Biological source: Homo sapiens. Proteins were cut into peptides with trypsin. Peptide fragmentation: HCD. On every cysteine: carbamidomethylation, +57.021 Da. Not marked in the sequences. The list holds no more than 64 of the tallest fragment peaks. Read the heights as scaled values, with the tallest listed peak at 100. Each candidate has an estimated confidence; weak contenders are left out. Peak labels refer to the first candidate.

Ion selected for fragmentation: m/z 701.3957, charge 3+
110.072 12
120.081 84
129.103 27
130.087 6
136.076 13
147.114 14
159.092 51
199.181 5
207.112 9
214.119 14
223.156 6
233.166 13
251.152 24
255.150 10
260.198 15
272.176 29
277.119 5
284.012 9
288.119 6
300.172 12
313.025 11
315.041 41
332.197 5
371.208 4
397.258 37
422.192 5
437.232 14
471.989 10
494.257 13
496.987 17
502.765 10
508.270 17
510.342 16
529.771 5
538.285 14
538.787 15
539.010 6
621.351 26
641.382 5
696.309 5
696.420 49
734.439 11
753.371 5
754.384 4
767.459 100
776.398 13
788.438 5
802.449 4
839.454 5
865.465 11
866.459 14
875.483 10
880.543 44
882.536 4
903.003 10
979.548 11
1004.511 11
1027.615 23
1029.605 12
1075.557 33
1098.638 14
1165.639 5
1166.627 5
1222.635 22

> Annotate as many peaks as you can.
147.114 is y1+ | 260.198 is y2+ | 397.258 is y3+ | 510.342 is y4+ | 696.420 is y5+ | 767.459 is y6+ | 880.543 is y7+ | 1027.615 is y8+ | 1098.638 is y9+ | 300.172 is b2+ | 641.382 is b5+ | 788.438 is b6+ | 875.483 is b7+ | 1004.511 is b8+ | 502.765 is b8++ | 1075.557 is b9+ | 538.285 is b9++ | 1222.635 is b10+ | 129.103 is y1-H2O+ | 130.087 is y1-NH3+ | 494.257 is b8-NH3++ | 529.771 is b9-NH3++ | 272.176 is a2+ | 214.119 is internal-VN | 223.156 is internal-IH-CO | 251.152 is internal-IH | 288.119 is internal-SEA | 332.197 is internal-AFI | 371.208 is internal-IAW | 437.232 is internal-WIH | 508.270 is internal-AWIH | 110.072 is H immonium | 120.081 is F immonium | 159.092 is W immonium | 538.787 is b9++ 13C

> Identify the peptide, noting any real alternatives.
WLKVNFSEAFIAWIHIK
P(correct): 0.99
Runners-up: none found

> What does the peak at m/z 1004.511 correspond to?
The m/z 1004.511 peak is b8+, meaning the first 8 residues (WLKVNFSE), charge 1+.

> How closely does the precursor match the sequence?
The m/z should be 701.3910 in theory, so the error is +6.6 ppm.